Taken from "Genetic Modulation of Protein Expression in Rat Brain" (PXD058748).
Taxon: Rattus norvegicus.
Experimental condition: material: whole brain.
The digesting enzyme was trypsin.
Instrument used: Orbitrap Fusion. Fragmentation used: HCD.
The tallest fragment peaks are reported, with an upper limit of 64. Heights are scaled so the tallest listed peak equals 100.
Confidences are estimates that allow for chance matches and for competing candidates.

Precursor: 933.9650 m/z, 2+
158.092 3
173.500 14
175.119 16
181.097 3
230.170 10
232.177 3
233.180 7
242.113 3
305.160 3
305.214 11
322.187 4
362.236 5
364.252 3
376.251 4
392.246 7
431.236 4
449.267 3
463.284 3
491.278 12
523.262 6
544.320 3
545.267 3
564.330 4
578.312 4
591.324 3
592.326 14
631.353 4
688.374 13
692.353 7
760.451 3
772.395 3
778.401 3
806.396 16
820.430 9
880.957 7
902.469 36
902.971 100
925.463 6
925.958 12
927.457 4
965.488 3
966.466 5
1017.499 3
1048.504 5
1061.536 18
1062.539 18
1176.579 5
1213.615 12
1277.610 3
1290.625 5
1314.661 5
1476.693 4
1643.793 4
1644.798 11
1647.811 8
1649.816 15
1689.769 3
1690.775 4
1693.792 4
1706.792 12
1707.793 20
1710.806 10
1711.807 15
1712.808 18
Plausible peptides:
1. [TMTpro]-SGENNPGSPTVSNFR - almost certain
Elemental formula: C72[13C]7H124N22[15N]2O28; Intensity explained: 22%; Cleavages seen: 9 of 14; Protein: RCG26937 (rCG_26937, A6HLR5); Position in protein: 34-48; Residues whose order the peaks leave open: P6-S8, P9-V11, S12-N13
Annotation:
* 158.09 = y1-NH3+
* 175.12 = y1+
* 305.16 = y2-NH3+
* 305.21 = whole tag
* 322.19 = y2+
* 364.25 = a1+
* 392.25 = b1+
* 449.27 = b2+
* 523.26 = y4+
* 578.31 = b3+
* 692.35 = b4+
* 778.40 = a5+
* 806.40 = b5+
* 820.43 = y7+
* 1061.54 = y10+
* 1062.54 = y10+ iso1